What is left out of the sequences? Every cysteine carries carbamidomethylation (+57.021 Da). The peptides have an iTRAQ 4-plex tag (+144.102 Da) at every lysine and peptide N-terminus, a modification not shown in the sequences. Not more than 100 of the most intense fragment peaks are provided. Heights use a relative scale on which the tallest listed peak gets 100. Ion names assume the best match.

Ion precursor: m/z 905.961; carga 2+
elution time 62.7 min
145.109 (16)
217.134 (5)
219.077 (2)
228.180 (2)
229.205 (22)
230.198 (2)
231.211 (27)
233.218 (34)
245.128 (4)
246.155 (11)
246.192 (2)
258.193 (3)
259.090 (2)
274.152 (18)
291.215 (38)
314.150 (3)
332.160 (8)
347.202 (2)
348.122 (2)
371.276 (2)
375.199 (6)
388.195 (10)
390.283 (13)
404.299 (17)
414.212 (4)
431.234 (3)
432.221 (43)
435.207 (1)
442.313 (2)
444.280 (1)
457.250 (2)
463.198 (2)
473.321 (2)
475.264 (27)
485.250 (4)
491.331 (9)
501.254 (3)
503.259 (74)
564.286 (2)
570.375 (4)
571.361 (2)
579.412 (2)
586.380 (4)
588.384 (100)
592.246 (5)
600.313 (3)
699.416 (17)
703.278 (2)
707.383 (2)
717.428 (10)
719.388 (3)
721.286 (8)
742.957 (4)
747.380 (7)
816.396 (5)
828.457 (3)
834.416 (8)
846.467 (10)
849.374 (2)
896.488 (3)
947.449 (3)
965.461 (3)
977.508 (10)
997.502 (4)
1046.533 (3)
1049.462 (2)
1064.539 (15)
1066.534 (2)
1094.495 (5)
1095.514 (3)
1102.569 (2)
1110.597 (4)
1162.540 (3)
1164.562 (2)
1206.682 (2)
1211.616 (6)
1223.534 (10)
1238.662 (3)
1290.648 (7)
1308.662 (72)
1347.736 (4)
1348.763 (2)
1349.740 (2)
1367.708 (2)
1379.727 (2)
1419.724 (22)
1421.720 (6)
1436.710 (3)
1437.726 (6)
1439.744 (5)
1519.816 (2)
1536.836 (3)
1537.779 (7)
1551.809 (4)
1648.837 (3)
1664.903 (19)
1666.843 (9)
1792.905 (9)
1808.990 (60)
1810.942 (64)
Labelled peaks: {"291.215": "y1 +K", "404.299": "y2 +L", "491.331": "y3 +S", "588.384": "y4 +P", "717.428": "y5 +E", "846.467": "y6 +E", "977.508": "y7 +M", "1064.539": "y8 +S", "1211.616": "y9 +F", "1308.662": "y10 +P", "1436.710": "y12 +GA", "1537.779": "y13 +T", "274.152": "b1 +E", "375.199": "b2 +T", "432.221": "b3 +G", "503.259": "b4 +A", "600.313": "b5 +P", "747.380": "b6 +F", "834.416": "b7 +S", "965.461": "b8 +M", "1094.495": "b9 +E", "1223.534": "b10 +E", "473.321": "y3-18", "570.375": "y4-18", "571.361": "y4-17", "699.416": "y5-18", "828.457": "y6-18", "1046.533": "y8-18", "1290.648": "y10-18", "414.212": "b3-18", "485.250": "b4-18", "816.396": "b7-18", "947.449": "b8-18", "246.155": "a1", "347.202": "a2", "475.264": "a4", "719.388": "a6", "217.134": "int PF-28", "245.128": "int PF", "314.150": "int PFS-18", "332.160": "int PFS", "348.122": "int SME", "463.198": "int PFSM", "592.246": "int PFSME", "721.286": "int PFSMEE", "145.109": "intact tag"}
Peptide: ETGAPFSMEEPSLK
Posterior probability: 0.99
Competing matches: none found
Modified residues: only the fixed ones | Chemical formula: C74[13C]6H127N17[15N]2O26S | From protein: Alanine--tRNA ligase (alaS, Q5F7C4) | Position in protein: 268-281 | Precursor neutral mass: 1809.907 Da | Order not shown by the fragments: none

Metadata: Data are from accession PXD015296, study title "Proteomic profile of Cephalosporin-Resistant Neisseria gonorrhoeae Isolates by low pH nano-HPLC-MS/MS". The analysed material came from Neisseria gonorrhoeae. Experimental condition: material: cells; medium: GC agar; time: 20 h growth; extract: whole-cell lysate, tryptic peptides; itraq channels: reference strain ATCC 49226 (114) and three cephalosporin-resistant clinical isolates (115, 116, 117). Cleavage enzyme: trypsin. Analysis was carried out on Q Exactive.